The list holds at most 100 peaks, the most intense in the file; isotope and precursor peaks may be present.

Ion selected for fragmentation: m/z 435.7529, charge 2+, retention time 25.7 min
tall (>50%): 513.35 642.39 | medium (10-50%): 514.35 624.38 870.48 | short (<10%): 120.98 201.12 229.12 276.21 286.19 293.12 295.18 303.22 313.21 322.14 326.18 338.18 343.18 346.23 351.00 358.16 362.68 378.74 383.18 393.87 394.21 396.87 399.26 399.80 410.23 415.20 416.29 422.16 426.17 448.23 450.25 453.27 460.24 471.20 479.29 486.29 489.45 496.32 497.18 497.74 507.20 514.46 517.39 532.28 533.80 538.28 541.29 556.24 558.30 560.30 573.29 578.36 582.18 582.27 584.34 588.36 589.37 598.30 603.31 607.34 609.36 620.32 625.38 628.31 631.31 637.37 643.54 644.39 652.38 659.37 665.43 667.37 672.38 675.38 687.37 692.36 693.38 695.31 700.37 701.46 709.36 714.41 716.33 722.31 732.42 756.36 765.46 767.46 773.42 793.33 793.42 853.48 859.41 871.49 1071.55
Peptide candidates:
1. DLEPLKR: 60%
Neutral mass: 869.491 Da
Fragment matches:
416.29 → y3 +LKR
513.35 → y4 +P
642.39 → y5 +E
229.12 → b2 +DL
358.16 → b3 +E
286.19 → y2-NH3
496.32 → y4-NH3
624.38 → y5-H2O
201.12 → a2
514.35 → y4 isotope

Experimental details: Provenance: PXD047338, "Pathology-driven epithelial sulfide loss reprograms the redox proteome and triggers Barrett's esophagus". Origin (species): Homo sapiens. The study examines protein persulfidation and total proteome changes in esophageal epithelium across healthy squamous, reflux-exposed (GERD) and metaplastic (Barrett's esophagus) tissue from patients. Experimental models altering hydrogen sulfide levels are also used. Sample conditions: material: esophageal biopsy. Proteolysis: trypsin. Which instrument? timsTOF Pro 2.